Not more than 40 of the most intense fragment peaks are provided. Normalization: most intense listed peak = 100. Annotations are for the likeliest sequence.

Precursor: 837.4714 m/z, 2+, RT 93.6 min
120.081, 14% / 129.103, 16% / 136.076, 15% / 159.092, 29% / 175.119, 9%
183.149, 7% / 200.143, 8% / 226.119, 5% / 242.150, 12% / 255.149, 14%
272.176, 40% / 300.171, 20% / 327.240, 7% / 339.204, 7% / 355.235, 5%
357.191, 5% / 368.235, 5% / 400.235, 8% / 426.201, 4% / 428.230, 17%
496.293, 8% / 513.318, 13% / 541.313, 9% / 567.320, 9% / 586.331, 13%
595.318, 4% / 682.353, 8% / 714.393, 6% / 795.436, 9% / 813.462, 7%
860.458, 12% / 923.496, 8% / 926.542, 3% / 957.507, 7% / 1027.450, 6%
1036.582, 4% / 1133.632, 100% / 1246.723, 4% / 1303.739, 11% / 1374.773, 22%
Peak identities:
- y1, 175.119
- y5, 595.318
- y6, 682.353
- y7, 795.436
- y8, 923.496
- y9, 1036.582
- y10, 1133.632
- y10 2+, 567.320
- y11, 1246.723
- y12, 1303.739
- y13, 1374.773
- b2, 300.171
- b4, 428.230
- b5, 541.313
- a2, 272.176
- a4, 400.235
- a5, 513.318
- int LQ, 242.150
- int PLQ, 339.204
- int LQL, 355.235
- imm. Y, 136.076
- imm. W, 159.092
Candidate peptides:
  WLAGLPLQLSYLGSR (prob. 99%)
Mods: none | Molecular formula: C79H124N20O20 | Monoisotopic mass: 1672.9301 Da | Bonds covered: 10 of 14 | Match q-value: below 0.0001 | Protein match: Testis-expressed protein 10 (Tex10, Q3URQ0) | Protein positions: 550-564 | Organism: Mus musculus | Neutral mass: 1672.928 Da

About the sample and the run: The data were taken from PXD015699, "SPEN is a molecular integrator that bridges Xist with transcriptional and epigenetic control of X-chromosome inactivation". Material from Mus musculus was analysed. Sample details: material: nuclear extract; extract: GFP-trap immunoprecipitate. Digestion of the proteins employed trypsin. Instrument used: Q Exactive HF-X. Fragmentation used: HCD.